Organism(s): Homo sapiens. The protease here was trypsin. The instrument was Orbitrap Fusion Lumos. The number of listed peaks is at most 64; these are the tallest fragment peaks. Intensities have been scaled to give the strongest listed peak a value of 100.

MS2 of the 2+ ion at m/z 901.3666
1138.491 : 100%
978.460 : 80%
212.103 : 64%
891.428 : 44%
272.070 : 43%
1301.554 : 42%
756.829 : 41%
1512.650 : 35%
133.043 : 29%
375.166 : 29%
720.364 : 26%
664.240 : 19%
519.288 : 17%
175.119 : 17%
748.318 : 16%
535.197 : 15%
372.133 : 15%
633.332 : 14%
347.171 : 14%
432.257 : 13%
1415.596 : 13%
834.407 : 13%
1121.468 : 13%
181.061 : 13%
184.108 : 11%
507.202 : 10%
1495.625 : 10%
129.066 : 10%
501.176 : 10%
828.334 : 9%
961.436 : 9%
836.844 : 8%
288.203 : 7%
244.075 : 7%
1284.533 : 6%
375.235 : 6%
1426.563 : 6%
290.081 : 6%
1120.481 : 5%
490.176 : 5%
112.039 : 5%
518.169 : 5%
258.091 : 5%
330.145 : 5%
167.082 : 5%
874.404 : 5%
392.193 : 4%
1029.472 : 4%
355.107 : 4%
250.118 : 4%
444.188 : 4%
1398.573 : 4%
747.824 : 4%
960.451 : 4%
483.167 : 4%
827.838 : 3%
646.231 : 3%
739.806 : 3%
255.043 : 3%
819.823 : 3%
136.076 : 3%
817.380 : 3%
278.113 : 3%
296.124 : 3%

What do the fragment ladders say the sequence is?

Precursor record: m/z 901.3666 | charge 2+ | neutral mass 1800.719 Da.

Reading the y ions from the C-terminus, with water plus a proton (19.018) as the start:
y1 175.119: +156.101 = R
y2 288.203: +113.084 = L/I
y3 375.235: +87.032 = S
y4 432.257: +57.022 = G
y5 519.288: +87.031 = S
y6 633.332: +114.044 = N
y7 720.364: +87.032 = S
y8 834.407: +114.043 = N
y9 891.428: +57.021 = G
y10 978.460: +87.032 = S
y11 1138.491: +160.031 = C(+57.02)
y12 1301.554: +163.063 = Y
y13 1415.596: +114.042 = N
y14 1512.650: +97.054 = P
Interval from the last y ion to the full peptide (MH+): 289.08 = a gap consistent with C(+57.02) + E

Series: b; read from: N-terminus; start: a proton (1.007):
b2 290.081: +289.074 = a gap consistent with C(+57.02) + E
b4 501.176: +211.095 = a gap consistent with N + P
b5 664.240: +163.064 = Y

Together the steps give <gap 289.074>PNYC[+57.0215]SGNSNSGSLR, with each open stretch written as its mass. Leu and Ile weigh the same, so both are written L.

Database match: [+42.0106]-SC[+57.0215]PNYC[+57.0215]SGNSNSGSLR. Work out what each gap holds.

289.074 = [+42.0106]-SC[+57.0215] (calculated 289.073)
The peptide's calculated mass is 1800.716 Da.

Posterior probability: 99%
Peaks accounted for:
y(11)	1138.49
y(10)	978.46
internal-PN	212.10
y(9)	891.43
b(2)-H2O	272.07
y(12)	1301.55
y(14) 2+	756.83
y(14)	1512.65
immonium C(cam)	133.04
internal-PNY	375.17
y(7)	720.36
b(5)	664.24
y(5)	519.29
y(1)	175.12
y(14)-NH3 2+	748.32
internal-C[+57.0215]PNY	535.20
internal-C[+57.0215]PN	372.13
y(6)	633.33
y(4)	432.26
y(13)	1415.60
y(8)	834.41
y(11)-NH3	1121.47
internal-PN-CO	184.11
y(14)-NH3	1495.63
b(4)	501.18
y(15)-NH3 2+	828.33
y(10)-NH3	961.44
y(15) 2+	836.84
y(2)	288.20
y(12)-NH3	1284.53
y(3)	375.24
b(2)	290.08
y(11)-H2O	1120.48
internal-C[+57.0215]P	258.09
y(9)-NH3	874.40
internal-NY-CO	250.12
y(13)-NH3	1398.57
y(14)-H2O 2+	747.82
y(10)-H2O	960.45
b(4)-H2O	483.17
y(15)-H2O 2+	827.84
b(5)-H2O	646.23
immonium Y	136.08
y(8)-NH3	817.38
internal-NY	278.11